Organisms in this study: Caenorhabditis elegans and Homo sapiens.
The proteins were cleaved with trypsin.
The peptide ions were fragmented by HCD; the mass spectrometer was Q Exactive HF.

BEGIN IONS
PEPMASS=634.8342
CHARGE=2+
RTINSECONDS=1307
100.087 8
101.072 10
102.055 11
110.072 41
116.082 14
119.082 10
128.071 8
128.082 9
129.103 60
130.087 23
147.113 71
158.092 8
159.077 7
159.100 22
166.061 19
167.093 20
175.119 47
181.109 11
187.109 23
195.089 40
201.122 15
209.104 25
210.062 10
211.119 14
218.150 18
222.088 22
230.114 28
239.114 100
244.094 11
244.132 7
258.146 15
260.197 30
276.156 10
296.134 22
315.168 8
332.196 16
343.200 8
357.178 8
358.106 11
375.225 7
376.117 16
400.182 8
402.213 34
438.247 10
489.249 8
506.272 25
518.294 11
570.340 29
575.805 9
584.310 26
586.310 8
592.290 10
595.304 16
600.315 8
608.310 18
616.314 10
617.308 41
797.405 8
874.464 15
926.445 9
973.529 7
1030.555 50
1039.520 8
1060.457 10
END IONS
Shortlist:
1) THGVNELK[Carboxymethyl]NAK (more likely than not)
Neutral mass: 1267.654 Da
Peak identities: imm. E 102.055, imm. H 110.072, y(1)-H2O 129.103, y(1)-NH3 130.087, y(1) 147.113, y(2)-NH3 201.122, a(2) 211.119, y(2) 218.150, b(2) 239.114, b(3) 296.134, y(3)-NH3 315.168, y(3) 332.196, int. NEL 357.178, int. GVNE 400.182, y(4) 518.294, y(10)^2 584.310, y(7) 874.464, y(8) 973.529, y(9) 1030.555